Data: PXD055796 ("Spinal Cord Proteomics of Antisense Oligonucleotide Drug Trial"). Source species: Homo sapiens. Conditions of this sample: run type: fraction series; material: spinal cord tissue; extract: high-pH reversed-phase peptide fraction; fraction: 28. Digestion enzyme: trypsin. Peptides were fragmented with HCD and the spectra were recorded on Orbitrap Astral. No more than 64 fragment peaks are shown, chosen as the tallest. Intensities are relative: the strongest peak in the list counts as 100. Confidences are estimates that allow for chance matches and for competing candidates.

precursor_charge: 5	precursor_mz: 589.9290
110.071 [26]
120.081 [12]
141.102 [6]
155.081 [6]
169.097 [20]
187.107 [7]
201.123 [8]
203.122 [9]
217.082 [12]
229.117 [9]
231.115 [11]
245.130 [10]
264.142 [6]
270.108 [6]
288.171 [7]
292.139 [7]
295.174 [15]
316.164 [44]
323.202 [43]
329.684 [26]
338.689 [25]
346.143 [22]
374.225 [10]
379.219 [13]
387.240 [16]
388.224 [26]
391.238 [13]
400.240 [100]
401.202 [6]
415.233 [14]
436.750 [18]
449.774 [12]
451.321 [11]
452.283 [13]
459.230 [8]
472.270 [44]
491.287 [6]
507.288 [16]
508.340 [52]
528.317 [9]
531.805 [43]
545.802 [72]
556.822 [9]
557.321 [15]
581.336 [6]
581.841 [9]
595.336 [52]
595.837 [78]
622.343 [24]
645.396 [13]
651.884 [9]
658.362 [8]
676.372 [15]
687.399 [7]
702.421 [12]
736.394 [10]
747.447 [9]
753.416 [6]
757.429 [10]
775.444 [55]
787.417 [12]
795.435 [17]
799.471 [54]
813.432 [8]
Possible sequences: {"(tmtpro)-FHSVPAFVLATDLMVDVPGHGK(tmtpro)": 0.99}
Elemental formula: C124[13C]14H215N29[15N]4O35S
Monoisotopic mass: 2944.6130 Da
Explained intensity: 82%
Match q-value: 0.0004
Organism: Homo sapiens
Measured neutral mass: 2944.609 Da
Identified fragments:
| m/z | ion |
|---|---|
| 110.07 | immonium H |
| 120.08 | immonium F |
| 141.10 | internal PA-CO |
| 155.08 | internal PG |
| 169.10 | internal PA |
| 187.11 | internal SV |
| 201.12 | internal DL-CO |
| 203.12 | internal MV-CO |
| 217.08 | internal TD |
| 229.12 | internal DL |
| 231.12 | internal MV |
| 245.13 | internal LM |
| 292.14 | internal PGH |
| 295.17 | b2++ |
| 316.16 | internal PAF |
| 323.20 | y3++ |
| 329.68 | b3-H2O++ |
| 338.69 | b3++ |
| 346.14 | internal MVD |
| 379.22 | b4-H2O++ |
| 388.22 | b4++ |
| 400.24 | y5++ |
| 401.20 | internal LATD |
| 415.23 | y9+++ |
| 436.75 | b5++ |
| 449.77 | y6++ |
| 451.32 | y1 |
| 452.28 | b1 |
| 459.23 | internal DLMV |
| 472.27 | b6++ |
| 507.29 | y7++ |
| 508.34 | y2 |
| 528.32 | internal PAFVL |
| 545.80 | b7++ |
| 556.82 | y8++ |
| 595.34 | b8++ |
| 622.34 | y9++ |
| 645.40 | y3 |
| 651.88 | b9++ |
| 658.36 | b3-H2O |
| 676.37 | b3 |
| 687.40 | b10++ |
| 702.42 | y4 |
| 736.39 | y11++ |
| 747.45 | a4 |
| 757.43 | y19+++ |
| 775.44 | b4 |
| 795.44 | b12++ |
| 799.47 | y5 |
| 813.43 | b20+++ |